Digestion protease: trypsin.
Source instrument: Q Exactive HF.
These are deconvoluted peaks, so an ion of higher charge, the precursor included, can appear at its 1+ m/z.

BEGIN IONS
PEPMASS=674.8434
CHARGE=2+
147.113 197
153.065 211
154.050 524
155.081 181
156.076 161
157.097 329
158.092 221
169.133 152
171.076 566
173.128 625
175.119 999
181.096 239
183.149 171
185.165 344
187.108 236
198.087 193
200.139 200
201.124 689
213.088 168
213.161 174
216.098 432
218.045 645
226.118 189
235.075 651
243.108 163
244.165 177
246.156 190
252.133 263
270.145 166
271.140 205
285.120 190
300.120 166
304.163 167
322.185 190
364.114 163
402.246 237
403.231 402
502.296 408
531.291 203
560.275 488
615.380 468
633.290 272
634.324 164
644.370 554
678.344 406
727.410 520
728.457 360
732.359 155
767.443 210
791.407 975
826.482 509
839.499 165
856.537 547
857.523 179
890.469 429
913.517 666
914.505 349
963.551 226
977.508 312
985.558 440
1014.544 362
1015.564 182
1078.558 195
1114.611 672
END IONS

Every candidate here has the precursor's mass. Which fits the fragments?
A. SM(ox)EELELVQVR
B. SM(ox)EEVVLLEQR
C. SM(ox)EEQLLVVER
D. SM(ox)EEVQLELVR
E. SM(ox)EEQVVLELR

Select C (SM(ox)EEQLLVVER).

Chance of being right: 99%
Ion assignments: y1 at 175.119, y2 at 304.163, y3 at 403.231, y4 at 502.296, y5 at 615.380, y6 at 728.457, y7 at 856.537, y8 at 985.558, y9 at 1114.611, b2 at 235.075, b3 at 364.114, y1-NH3 at 158.092, y7-NH3 at 839.499, b2-CH4SO at 171.076, b3-CH4SO at 300.120